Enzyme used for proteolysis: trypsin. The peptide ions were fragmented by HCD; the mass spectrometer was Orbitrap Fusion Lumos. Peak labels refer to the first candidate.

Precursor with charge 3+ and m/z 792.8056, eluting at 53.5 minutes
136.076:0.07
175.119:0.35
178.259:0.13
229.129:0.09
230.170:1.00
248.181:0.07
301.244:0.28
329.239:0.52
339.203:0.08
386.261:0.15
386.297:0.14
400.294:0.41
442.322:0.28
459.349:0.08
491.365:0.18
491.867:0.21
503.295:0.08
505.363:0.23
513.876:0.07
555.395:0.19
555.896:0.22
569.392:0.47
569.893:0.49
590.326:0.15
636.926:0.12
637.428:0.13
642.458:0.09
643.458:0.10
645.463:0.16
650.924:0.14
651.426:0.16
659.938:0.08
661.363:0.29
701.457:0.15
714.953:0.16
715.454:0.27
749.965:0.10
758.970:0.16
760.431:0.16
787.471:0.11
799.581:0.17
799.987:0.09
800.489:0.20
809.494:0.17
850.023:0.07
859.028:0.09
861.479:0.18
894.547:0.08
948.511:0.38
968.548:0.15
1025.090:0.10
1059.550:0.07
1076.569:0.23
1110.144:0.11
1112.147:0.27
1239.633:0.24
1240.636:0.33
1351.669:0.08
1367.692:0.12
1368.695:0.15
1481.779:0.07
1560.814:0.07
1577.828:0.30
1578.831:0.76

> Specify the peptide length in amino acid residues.
Length: 18 residues.

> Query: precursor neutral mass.
Subtract 1.00728 from the m/z and multiply the result by 3: 2375.395 Da.

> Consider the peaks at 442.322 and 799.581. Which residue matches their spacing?
That is a gap of 357.259, so it matches lysine (K) with a TMT 6/10/11-plex tag (residue mass 357.258).

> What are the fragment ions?
175.119 = y1 +R | 503.295 = y5 | 590.326 = y6 +S | 661.363 = y7 +A | 760.431 = y8 +V | 861.479 = y9 +T | 948.511 = y10 +S | 1076.569 = y11 +Q | 1239.633 = y12 +Y | 1367.692 = y13 +Q | 1577.828 = y15 +PL | 329.239 = b1 +(tmt)-V | 442.322 = b2 +I | 799.581 = b3 +K(tmt) | 400.294 = b3++ | 505.363 = b5++ +PL | 569.392 = b6++ +Q | 650.924 = b7++ +Y | 714.953 = b8++ +Q | 229.129 = y2-NH3 | 1059.550 = y11-NH3 | 1560.814 = y15-NH3 | 799.987 = b10-H2O++ | 301.244 = a1 | 339.203 = internal PLQ | 136.076 = imm Y | 230.170 = tag ion | 569.893 = b6++ iso1 | 651.426 = b7++ iso1 | 715.454 = b8++ iso1 | 1240.636 = y12 iso1 | 1368.695 = y13 iso1

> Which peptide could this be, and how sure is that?
(tmt)-VIK(tmt)PLQYQSTVASGTVAR
Confidence: confident